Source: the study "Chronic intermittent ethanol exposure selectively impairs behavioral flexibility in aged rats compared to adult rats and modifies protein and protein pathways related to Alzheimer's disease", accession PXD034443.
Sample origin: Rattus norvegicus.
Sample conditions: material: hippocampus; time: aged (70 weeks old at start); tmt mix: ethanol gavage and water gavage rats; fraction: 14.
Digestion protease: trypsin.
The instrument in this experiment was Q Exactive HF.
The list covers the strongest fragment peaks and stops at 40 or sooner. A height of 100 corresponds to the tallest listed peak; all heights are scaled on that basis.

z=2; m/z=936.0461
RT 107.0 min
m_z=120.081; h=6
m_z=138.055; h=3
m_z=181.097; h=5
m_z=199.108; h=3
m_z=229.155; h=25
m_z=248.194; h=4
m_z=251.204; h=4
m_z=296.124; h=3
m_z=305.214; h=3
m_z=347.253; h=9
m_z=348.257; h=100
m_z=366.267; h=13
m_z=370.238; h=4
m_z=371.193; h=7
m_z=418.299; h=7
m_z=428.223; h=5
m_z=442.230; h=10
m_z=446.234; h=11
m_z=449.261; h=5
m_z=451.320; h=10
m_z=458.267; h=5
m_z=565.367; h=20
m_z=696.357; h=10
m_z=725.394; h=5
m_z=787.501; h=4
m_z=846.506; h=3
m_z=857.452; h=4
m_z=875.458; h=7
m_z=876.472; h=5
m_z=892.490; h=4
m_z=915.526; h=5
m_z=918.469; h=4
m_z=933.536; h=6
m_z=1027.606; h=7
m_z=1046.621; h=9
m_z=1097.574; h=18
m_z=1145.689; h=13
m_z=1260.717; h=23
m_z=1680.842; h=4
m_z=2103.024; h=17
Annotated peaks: 229.155 y2 +PL, 418.299 b1 +[TMTpro]-L, 565.367 b2 +F, 846.506 b5 +PPS, 933.536 b6 +S, 1046.621 b7 +L, 1145.689 b8 +V, 1260.717 b9 +D, 915.526 b6-H2O, 120.081 immonium F, 305.214 intact tag
Candidate sequences:
* [TMTpro]-LFPPSSLVDPTLAPL [almost certain, 99%]
Modified residues: a TMTpro tag on the N-terminus
Formula: C83[13C]7H144N16[15N]2O24
Error: +0.0 ppm
Cleavages seen: 8 of 14
Specificity: one end was not made by the enzyme
Order taken from the database: P3-S5, P10-A13, P14-L15